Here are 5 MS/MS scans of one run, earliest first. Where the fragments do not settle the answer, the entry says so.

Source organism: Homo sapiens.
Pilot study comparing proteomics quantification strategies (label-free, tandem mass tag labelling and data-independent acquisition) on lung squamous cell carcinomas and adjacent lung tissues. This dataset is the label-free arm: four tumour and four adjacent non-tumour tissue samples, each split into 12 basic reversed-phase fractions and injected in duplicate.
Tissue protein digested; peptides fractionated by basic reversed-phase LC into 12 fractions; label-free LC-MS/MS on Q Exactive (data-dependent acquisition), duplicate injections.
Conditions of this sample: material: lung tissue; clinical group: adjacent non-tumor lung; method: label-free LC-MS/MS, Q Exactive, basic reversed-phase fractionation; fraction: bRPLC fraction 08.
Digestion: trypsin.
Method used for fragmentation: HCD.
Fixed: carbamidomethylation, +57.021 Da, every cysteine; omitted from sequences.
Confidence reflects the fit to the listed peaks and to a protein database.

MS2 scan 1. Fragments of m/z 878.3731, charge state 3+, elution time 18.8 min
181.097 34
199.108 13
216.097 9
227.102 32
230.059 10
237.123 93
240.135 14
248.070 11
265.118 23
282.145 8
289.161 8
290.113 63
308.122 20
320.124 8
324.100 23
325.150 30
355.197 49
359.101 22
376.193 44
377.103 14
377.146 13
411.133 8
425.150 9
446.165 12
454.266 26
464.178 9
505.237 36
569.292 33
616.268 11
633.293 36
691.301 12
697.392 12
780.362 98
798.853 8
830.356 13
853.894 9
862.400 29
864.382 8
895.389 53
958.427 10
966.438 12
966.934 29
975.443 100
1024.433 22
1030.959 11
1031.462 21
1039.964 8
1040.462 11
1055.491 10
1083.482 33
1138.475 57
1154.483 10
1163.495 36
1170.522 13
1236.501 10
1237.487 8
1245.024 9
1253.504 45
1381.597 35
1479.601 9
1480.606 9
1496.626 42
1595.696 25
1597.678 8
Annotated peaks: 975.443 y16^2 | 780.362 y6 | 290.113 b2-18 | 1138.475 y9 | 895.389 y7 | 355.197 int(PEK) | 1253.504 y10 | 376.193 y3 | 1496.626 y12 | 633.293 y5 | 505.237 y4 | 1163.495 y19^2 | 1381.597 y11 | 1083.482 y18^2 | 569.292 int(PEKVD) | 227.102 int(EP) | 966.934 y16-17^2 | 862.400 y14^2 | 454.266 int(PEKV) | 1595.696 y13 | 324.100 int(YC) | 1024.433 y8 | 1031.462 y17-18^2+i | 308.122 b2 | 199.108 int(EP-28) | 830.356 y20^3 | 691.301 y11^2 | 966.438 y16-18^2 | 697.392 int(PEKVDK) | 248.070 int(CS) | 616.268 y5-17 | 1040.462 y17^2+i | 1030.959 y17-18^2 | 1154.483 y19-18^2 | 230.059 int(CS-18) | 1480.606 y12-17+i | 1479.601 y12-17 | 1245.024 y20^2 | 411.133 int(YCS) | 289.161 y2 | 1039.964 y17^2
Potential peptides:
#1 (+43.01)-TYCSEPEKVDKDNEDFQESNR (99%)
Formula: C107H161N31O45S | Calculated mass: 2632.0984 Da | Protein: Ceruloplasmin (CP, P00450)

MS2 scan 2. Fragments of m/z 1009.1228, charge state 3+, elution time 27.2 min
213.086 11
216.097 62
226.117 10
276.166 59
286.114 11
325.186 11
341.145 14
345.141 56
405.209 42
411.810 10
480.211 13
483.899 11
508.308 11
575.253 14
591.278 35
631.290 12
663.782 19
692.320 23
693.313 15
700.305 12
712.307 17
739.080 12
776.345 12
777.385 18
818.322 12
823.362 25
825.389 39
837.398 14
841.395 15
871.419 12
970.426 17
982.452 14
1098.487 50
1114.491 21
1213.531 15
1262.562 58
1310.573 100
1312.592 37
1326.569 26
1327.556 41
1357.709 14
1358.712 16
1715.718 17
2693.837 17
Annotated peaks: 1310.573 y11 | 216.097 b2 | 276.166 y2 | 345.141 b3 | 1098.487 y9 | 405.209 y3 | 591.278 y5 | 823.362 y7 | 692.320 y6 | 777.385 b7-64 | 970.426 y8 | 841.395 b7 | 1213.531 y10 | 341.145 int(PDQ) | 213.086 int(PD)
Potential peptides:
#1 SQEM(+15.99)VHLVNKESSETPDQFMTADETR (40%)
#2 SQEMVHLVNKESSETPDQFM(+15.99)TADETR (30%)
#3 SQEMVHLVNKESSETP(+15.99)DQFMTADETR (20%)
The site of the modification is ambiguous.
Protein: CD44 antigen (CD44, P16070)

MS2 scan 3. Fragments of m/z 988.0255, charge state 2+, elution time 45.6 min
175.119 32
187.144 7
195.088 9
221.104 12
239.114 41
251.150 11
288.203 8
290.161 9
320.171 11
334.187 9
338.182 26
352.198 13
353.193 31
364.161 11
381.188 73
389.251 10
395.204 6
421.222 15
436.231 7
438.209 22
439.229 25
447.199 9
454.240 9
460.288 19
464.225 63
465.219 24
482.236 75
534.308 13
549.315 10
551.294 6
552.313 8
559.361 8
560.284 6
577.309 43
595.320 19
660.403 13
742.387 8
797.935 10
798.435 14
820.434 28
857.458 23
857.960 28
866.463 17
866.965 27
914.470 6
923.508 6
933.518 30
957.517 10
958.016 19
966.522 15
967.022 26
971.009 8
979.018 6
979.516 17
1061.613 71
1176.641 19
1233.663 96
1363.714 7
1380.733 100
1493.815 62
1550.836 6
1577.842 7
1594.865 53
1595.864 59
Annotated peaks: 1380.733 y12 | 1233.663 y11 | 482.236 b4 | 381.188 b3 | 1061.613 y9 | 464.225 b4-18 | 1493.815 y13 | 1595.864 y14+i | 1594.865 y14 | 577.309 b5-18 | 239.114 int(HT) | 175.119 y1 | 353.193 a3 | 933.518 y8 | 857.960 y15-18^2+i | 820.434 y7 | 866.965 y15^2+i | 857.458 y15-18^2 | 595.320 b5 | 460.288 y4 | 1176.641 y10 | 979.516 prec-17^2 | 866.463 y15^2 | 798.435 y14^2+i | 352.198 int(LHT) | 660.403 y6 | 221.104 int(HT-18) | 251.150 int(LH) | 797.935 y14^2 | 389.251 y3 | 334.187 int(LHT-18) | 454.240 a4 | 742.387 b6 | 559.361 y5 | 288.203 y2 | 1363.714 y12-17 | 1577.842 y14-17 | 979.018 prec-18^2
Potential peptides:
#1 (+43.01)-SLHTLFGDKLCTVATLR (99%)
Formula: C86H143N25O26S | Calculated mass: 1974.0357 Da | Protein: Albumin (ALB, P02768)

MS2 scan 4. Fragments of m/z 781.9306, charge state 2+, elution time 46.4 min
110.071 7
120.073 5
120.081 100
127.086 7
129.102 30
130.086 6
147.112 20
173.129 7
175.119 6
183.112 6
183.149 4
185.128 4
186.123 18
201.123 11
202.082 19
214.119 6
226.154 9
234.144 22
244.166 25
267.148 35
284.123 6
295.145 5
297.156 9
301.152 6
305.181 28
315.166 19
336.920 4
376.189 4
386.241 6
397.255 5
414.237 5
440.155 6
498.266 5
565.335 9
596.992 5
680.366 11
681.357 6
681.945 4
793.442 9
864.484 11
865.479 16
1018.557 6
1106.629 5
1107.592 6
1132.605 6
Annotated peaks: 120.081 imm(F) | 129.102 y1-18 | 305.181 y3 | 234.144 y2 | 147.112 y1 | 202.082 int(SN) | 315.166 b3 | 186.123 int(NV-28) | 865.479 b8-18 | 201.123 b2 | 864.484 y8 | 680.366 y6 | 297.156 b3-18 | 793.442 y7 | 565.335 y5 | 173.129 a2 | 1132.605 y10-17 | 301.152 int(SNV) | 386.241 a4 | 1018.557 y9-17 | 214.119 int(NV) | 183.112 b2-18 | 130.086 y1-17 | 414.237 b4 | 376.189 int(LDF) | 185.128 int(AL)
Potential peptides:
#1 ISNVNK(+43.01)ALDFIASK (95%)
Formula: C69H115N19O22 | Calculated mass: 1561.8464 Da | Protein: Alpha-actinin-1 (ACTN1, P12814)

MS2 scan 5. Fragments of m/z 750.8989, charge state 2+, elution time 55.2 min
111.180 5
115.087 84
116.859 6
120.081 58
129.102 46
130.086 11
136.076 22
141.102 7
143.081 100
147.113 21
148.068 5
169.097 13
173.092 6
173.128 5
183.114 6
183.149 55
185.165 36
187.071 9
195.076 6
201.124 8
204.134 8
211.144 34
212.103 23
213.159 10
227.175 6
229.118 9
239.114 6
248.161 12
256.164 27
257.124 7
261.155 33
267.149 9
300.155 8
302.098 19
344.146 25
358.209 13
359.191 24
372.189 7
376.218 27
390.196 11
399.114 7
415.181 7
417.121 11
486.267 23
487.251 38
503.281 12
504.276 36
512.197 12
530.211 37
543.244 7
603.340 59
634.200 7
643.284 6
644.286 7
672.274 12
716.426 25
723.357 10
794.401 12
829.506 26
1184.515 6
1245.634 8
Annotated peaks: 143.081 b1 | 115.087 a1 | 603.340 y5 | 129.102 y1-18 | 487.251 y4-17 | 504.276 y4 | 185.165 int(LV-28) | 376.218 y3 | 256.164 b2 | 829.506 y7 | 716.426 y6 | 344.146 int(LDD) | 359.191 y3-17 | 486.267 y4-18 | 147.113 y1 | 302.098 int(DGE) | 358.209 y3-18 | 248.161 y2 | 672.274 b6 | 417.121 int(DDGE) | 130.086 y1-17 | 213.159 int(LV) | 187.071 int(GE) | 229.118 int(LD) | 1245.634 y11 | 300.155 int(GEL) | 201.124 int(LD-28) | 543.244 b5 | 257.124 int(QQ) | 415.181 int(DGEL) | 644.286 a6 | 227.175 int(LL)
Potential peptides:
#1 (+43.01)-VLDDGELLVQQTK (99%)
Formula: C64H109N17O24 | Calculated mass: 1499.7831 Da | Protein: Vesicle-fusing ATPase (NSF, P46459)